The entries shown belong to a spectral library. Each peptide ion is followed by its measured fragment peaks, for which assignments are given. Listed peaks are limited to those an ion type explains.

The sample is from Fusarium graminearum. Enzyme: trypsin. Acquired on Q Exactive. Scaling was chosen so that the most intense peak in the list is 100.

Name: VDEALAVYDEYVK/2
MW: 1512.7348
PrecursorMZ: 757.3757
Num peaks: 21
129.1028 28 y1-H2O
130.0868 19 y1-NH3
136.0764 26 Imm-Y
147.1133 34 y1
187.1081 30 a2
215.1032 75 b2
246.1824 16 y2
316.1154 91 internal DEA
344.1461 51 b3
408.1421 34 internal YDE
409.2456 22 y3
415.1831 34 b4
429.2021 24 internal DEAL
507.2116 16 internal VYDE
538.2917 18 y4
571.2014 14 internal YDEY
653.3191 14 y5
816.3804 64 y6
915.4470 51 y7
986.4847 100 y8
1099.5739 40 y9
Match confidence: secure